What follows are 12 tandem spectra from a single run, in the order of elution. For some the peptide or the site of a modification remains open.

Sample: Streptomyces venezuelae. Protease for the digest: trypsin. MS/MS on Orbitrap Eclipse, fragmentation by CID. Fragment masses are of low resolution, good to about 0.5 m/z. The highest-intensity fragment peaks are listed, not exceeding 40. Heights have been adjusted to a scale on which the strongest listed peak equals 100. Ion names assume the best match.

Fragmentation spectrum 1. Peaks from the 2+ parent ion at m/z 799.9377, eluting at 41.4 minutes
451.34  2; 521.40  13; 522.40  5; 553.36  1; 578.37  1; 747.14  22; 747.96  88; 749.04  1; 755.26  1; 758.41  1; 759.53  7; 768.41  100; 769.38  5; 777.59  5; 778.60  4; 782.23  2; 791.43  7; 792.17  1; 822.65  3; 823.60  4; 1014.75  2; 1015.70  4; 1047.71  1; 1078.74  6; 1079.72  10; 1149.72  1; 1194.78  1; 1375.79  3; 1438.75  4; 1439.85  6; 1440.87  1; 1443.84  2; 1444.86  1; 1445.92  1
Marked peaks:
mz,ion
451.34,y1
521.40,b2
522.40,b2 13C
759.53,y4-H2O
777.59,y4
822.65,b5
1078.74,y7
Best candidate: [+304.2071]-TDGPM[+15.9949]PQTK[+304.2071] (0.75) / anything else (0.25)

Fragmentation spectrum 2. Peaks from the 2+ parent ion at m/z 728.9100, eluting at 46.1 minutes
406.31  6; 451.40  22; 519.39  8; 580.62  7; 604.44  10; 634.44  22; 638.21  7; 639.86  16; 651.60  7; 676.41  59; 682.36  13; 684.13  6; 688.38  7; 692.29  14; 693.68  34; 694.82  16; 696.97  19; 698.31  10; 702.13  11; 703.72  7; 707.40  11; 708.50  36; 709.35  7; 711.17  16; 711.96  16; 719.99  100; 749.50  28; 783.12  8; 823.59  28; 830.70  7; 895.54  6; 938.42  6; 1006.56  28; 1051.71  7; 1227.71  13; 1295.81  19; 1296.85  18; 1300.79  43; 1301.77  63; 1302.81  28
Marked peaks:
mz,ion
406.31,b1
451.40,y1
519.39,b2
580.62,y2
634.44,b3
651.60,y3
708.50,y4
709.35,y4 13C
719.99,parent-H2O 2+
749.50,b4
823.59,y5
938.42,y6
1006.56,b7
1051.71,y7
Best candidate: [+304.2071]-TIDDGAEK[+304.2071] (0.99)
Mods: a TMTpro tag on the N-terminus and a TMTpro tag on K8 | Precursor mass error: -0.8 ppm | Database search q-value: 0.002

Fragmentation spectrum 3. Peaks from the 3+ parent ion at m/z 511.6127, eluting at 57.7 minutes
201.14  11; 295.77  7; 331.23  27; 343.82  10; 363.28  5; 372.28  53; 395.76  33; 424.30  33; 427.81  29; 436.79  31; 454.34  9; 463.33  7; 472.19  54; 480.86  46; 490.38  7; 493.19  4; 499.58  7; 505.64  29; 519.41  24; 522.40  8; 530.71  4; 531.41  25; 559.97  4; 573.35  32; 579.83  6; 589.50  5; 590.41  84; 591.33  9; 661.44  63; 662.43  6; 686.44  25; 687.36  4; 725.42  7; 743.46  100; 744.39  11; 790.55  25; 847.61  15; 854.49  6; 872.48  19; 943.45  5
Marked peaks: no assignments
Best candidate: none found

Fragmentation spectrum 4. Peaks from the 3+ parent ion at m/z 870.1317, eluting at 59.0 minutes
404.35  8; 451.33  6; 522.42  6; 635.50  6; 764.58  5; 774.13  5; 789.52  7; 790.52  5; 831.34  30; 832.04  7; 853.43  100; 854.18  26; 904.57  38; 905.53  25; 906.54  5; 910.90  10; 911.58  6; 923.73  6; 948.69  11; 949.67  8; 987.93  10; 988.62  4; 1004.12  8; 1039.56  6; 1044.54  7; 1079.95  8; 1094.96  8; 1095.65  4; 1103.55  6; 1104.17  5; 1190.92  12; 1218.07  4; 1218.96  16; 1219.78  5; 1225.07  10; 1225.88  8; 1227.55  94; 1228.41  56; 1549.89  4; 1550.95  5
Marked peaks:
mz,ion
404.35,b1
451.33,y1
522.42,y2
635.50,y3
764.58,y4
789.52,b5
831.34,b14 2+
853.43,y14 2+
904.57,b6
905.53,b6 13C
910.90,y15 2+
948.69,y6
949.67,y6 13C
987.93,b17 2+
1079.95,b19 2+
Best candidate: [+304.2071]-VQAGEN[+0.9840]GGAQGRDDAIELAK[+304.2071] (0.85) / anything else (0.15)
Mods: a TMTpro tag on the N-terminus, deamidation on N6 and a TMTpro tag on K20 | Precursor mass error: -0.6 ppm | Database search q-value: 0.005 | Source protein: ATP-dependent Clp protease ATP-binding subunit ClpX (clpX, A0A5P2D7X7) | Protein positions: 96-115 | Taxon: Streptomyces venezuelae

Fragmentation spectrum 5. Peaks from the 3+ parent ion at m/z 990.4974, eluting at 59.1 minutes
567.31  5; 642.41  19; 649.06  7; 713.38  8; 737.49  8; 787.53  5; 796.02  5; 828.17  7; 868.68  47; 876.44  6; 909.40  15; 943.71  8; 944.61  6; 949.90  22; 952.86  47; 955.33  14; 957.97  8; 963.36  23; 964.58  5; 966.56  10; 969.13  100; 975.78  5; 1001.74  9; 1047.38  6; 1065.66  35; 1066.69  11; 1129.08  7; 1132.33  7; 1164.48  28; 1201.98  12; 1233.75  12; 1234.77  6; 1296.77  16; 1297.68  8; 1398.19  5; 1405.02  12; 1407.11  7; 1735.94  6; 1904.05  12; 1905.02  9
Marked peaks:
mz,ion
567.31,b2
642.41,y6
649.06,y12 2+
737.49,b4
828.17,b13-H2O 2+
868.68,y16 2+
876.44,y8
943.71,y18-H2O 2+
952.86,y18 2+
963.36,y9
966.56,b6
1047.38,b17 2+
1065.66,b7
1066.69,b7 13C
1164.48,b19 2+
1201.98,y23 2+
1233.75,b9
1234.77,b9 13C
1296.77,y12
1297.68,y12 13C
1735.94,y16
1904.05,y18
1905.02,y18 13C
Best candidate: [+304.2071]-M[+15.9949]DAVTQVPAPVNEPVHSYAPGSPER via the M+1 peak (0.65) / [+304.2071]-M[+15.9949]DAVTQVPAPVN[+0.9840]EPVHSYAPGSPER (0.20)
Source protein: L-glutamate gamma-semialdehyde dehydrogenase (pruA, A0A5P2APZ4) | Protein positions: 1-25 | Taxon: Streptomyces venezuelae

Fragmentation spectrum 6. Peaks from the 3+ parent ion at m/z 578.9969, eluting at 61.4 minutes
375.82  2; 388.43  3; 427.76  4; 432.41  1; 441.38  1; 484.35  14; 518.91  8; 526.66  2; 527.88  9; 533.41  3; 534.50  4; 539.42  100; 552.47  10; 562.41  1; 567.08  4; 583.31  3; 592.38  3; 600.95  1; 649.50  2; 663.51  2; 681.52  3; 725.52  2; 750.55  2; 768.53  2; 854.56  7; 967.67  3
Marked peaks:
mz,ion
427.76,b5 2+
484.35,b6 2+
518.91,b7-H2O 2+
527.88,b7 2+
534.50,y2-H2O
539.42,b9 3+
552.47,y2
592.38,b8 2+
681.52,y3
725.52,b4
768.53,y4
854.56,b5
967.67,b6
Best candidate: [+304.2071]-YTGVELSEK[+304.2071]T (0.90)
Mods: a TMTpro tag on the N-terminus and a TMTpro tag on K9 | Precursor mass error: -0.5 ppm | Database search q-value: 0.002

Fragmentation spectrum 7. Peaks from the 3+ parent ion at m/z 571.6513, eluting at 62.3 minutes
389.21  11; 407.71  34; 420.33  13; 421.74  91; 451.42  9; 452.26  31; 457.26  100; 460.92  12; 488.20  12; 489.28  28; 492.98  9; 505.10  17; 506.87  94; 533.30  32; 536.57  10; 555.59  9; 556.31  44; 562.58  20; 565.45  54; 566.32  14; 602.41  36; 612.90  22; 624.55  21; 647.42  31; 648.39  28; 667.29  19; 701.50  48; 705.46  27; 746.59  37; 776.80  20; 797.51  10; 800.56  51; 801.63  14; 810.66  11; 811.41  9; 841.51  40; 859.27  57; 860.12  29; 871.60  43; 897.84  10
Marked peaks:
mz,ion
420.33,b1
421.74,b5 2+
457.26,b6 2+
489.28,y3
505.10,y8 2+
506.87,b7 2+
533.30,y9 2+
556.31,b8 2+
602.41,y4
612.90,b9 2+
647.42,y11 2+
701.50,y5
705.46,b4
800.56,y6
801.63,y6 13C
871.60,y7
Best candidate: [+304.2071]-DVEGHAVVLWQR (0.99)
Mods: a TMTpro tag on the N-terminus | Precursor mass error: -0.6 ppm | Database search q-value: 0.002

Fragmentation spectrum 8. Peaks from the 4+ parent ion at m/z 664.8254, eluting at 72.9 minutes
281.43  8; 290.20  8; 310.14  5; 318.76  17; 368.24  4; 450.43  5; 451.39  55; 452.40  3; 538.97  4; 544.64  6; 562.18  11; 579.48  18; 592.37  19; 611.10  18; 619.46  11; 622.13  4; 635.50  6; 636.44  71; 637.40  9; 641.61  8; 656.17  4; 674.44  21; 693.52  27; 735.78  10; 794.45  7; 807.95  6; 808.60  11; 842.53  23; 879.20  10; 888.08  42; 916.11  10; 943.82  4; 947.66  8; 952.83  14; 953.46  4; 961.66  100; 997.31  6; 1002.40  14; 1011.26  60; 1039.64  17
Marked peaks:
mz,ion
290.20,y2 2+
318.76,y3 2+
368.24,y4 2+
451.39,y1
452.40,y1 13C
579.48,y2
619.46,y3-NH3
636.44,y3
637.40,y3 13C
735.78,y4
807.95,b14 2+
879.20,b15-H2O 2+
888.08,b15 2+
943.82,y13 2+
961.66,b16 2+
1011.26,b17 2+
1039.64,b18 2+
Best candidate: TNDLQVVSTDHC[+57.0215]PFC[+57.0215]FVGQK[+304.2071] (0.90)
Mods: carbamidomethylation on C12, carbamidomethylation on C15 and a TMTpro tag on K20 | Precursor mass error: -0.8 ppm | Source protein: Dihydropyrimidinase (hydA, A0A5P2AME2) | Protein positions: 312-331 | Taxon: Streptomyces venezuelae

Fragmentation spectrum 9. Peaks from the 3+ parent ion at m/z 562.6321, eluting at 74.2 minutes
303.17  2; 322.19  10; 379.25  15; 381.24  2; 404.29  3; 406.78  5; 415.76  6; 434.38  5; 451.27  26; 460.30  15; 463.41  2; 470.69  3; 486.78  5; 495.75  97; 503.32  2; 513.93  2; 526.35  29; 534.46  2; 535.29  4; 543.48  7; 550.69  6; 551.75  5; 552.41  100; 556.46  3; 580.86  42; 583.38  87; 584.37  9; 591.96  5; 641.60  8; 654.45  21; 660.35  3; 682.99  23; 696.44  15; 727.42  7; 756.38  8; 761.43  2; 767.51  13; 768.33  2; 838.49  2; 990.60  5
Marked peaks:
mz,ion
322.19,y2
379.25,y3
434.38,b1
451.27,b6-H2O 2+
460.30,b6 2+
463.41,y9 2+
486.78,b7-H2O 2+
495.75,b7 2+
503.32,a2
513.93,y10 2+
526.35,y4
543.48,b8-H2O 2+
552.41,b8 2+
580.86,b9 2+
583.38,y5
584.37,y5 13C
654.45,b10 2+
660.35,b3
682.99,b11 2+
696.44,y6
756.38,b12 2+
761.43,b4
767.51,y7
768.33,y7 13C
838.49,y8
990.60,b7
Best candidate: [+304.2071]-EPETSAALGFGFR (0.99)
Mods: a TMTpro tag on the N-terminus | Precursor mass error: -0.0 ppm | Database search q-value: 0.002 | Source protein: Elongation factor 4 (lepA, A0A5P2B9C5) | Protein positions: 346-358 | Taxon: Streptomyces venezuelae

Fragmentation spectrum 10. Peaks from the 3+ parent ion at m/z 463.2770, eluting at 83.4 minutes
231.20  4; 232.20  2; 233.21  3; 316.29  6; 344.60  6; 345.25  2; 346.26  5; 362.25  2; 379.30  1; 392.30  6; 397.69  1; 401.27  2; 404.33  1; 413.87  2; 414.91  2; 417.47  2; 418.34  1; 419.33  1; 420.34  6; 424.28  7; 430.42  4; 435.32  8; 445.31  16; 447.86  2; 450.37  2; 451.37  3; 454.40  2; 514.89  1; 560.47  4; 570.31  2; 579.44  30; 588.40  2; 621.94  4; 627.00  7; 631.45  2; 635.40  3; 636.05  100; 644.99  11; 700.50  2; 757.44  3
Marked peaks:
mz,ion
231.20,y2
560.47,b3
579.44,b10 2+
627.00,b11-H2O 2+
636.05,b11 2+
757.44,y8
Best candidate: [+304.2071]-IAAAGGTVT[-18.0106]ELV (0.25) / [+304.2071]-IAAAGGT[-18.0106]VTELV (0.10) / anything else (0.65)

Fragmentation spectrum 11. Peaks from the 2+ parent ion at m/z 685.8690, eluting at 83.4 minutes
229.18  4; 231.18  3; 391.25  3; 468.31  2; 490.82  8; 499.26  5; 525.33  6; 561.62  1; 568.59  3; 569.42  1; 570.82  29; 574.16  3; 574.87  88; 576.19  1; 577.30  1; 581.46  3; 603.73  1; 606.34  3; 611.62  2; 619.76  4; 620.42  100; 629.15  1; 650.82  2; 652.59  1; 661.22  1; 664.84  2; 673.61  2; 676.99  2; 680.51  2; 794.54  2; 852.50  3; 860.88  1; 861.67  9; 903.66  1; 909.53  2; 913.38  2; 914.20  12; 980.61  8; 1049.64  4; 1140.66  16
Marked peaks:
mz,ion
231.18,y2
391.25,y3
468.31,b1
581.46,b2
680.51,b3
794.54,b4
909.53,b5
980.61,b6
1140.66,b7
Best candidate: [+304.2071]-YLVNDAC[+57.0215]VL (0.90)
Mods: a TMTpro tag on the N-terminus and carbamidomethylation on C7 | Precursor mass error: -0.1 ppm | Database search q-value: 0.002

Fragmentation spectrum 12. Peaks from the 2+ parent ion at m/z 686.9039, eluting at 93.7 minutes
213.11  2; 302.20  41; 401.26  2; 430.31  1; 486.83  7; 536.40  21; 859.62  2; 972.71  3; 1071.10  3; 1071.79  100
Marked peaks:
mz,ion
302.20,y3
401.26,y4
536.40,b8 2+
859.62,b6
972.71,b7
1071.79,b8
Best candidate: [+304.2071]-LALAGELVPDA (0.90)
Mods: a TMTpro tag on the N-terminus | Precursor mass error: -0.1 ppm | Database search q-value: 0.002